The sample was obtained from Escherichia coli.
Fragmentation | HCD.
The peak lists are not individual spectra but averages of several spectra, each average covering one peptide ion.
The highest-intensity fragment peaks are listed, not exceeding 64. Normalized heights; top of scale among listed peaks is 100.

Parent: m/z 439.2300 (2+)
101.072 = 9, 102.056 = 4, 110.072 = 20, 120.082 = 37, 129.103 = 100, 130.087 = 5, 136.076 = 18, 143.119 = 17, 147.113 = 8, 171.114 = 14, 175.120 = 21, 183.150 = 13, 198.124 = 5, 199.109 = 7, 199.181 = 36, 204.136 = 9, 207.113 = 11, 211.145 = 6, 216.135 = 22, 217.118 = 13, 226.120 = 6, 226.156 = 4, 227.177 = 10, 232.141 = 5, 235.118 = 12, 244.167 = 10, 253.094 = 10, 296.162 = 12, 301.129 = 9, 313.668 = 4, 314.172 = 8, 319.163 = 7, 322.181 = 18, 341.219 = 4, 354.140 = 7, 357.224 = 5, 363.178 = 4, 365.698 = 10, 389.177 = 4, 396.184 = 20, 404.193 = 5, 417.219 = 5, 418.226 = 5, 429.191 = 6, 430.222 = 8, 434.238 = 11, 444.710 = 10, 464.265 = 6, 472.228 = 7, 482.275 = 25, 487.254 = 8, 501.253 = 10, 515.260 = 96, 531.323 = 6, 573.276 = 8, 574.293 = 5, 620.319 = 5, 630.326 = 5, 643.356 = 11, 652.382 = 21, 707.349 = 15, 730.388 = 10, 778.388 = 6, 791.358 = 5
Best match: VASWSTAR
Confidence: 0.90
PTMs: none
Theoretical neutral mass: 876.4454 Da
Intensity explained: 10%
From protein: Adenine deaminase (ade, P31441)
Residues: 318-325
Residues the ladder does not order: S5-A7
Assignments:
101.072 = 9 "none", 102.056 = 4 "none", 110.072 = 20 "none", 120.082 = 37 "none", 129.103 = 100 "none", 130.087 = 5 "none", 136.076 = 18 "none", 143.119 = 17 "a2", 147.113 = 8 "none", 171.114 = 14 "b2", 175.120 = 21 "y1", 183.150 = 13 "none", 198.124 = 5 "none", 199.109 = 7 "none", 199.181 = 36 "none", 204.136 = 9 "none", 207.113 = 11 "none", 211.145 = 6 "none", 216.135 = 22 "none", 217.118 = 13 "none", 226.120 = 6 "none", 226.156 = 4 "none", 227.177 = 10 "none", 232.141 = 5 "none", 235.118 = 12 "none", 244.167 = 10 "none", 253.094 = 10 "none", 296.162 = 12 "none", 301.129 = 9 "none", 313.668 = 4 "none", 314.172 = 8 "none", 319.163 = 7 "none", 322.181 = 18 "none", 341.219 = 4 "none", 354.140 = 7 "none", 357.224 = 5 "none", 363.178 = 4 "none", 365.698 = 10 "none", 389.177 = 4 "none", 396.184 = 20 "none", 404.193 = 5 "none", 417.219 = 5 "none", 418.226 = 5 "none", 429.191 = 6 "none", 430.222 = 8 "none", 434.238 = 11 "y4", 444.710 = 10 "none", 464.265 = 6 "none", 472.228 = 7 "none", 482.275 = 25 "none", 487.254 = 8 "none", 501.253 = 10 "none", 515.260 = 96 "none", 531.323 = 6 "none", 573.276 = 8 "none", 574.293 = 5 "none", 620.319 = 5 "y5", 630.326 = 5 "none", 643.356 = 11 "none", 652.382 = 21 "none", 707.349 = 15 "y6", 730.388 = 10 "none", 778.388 = 6 "y7", 791.358 = 5 "none"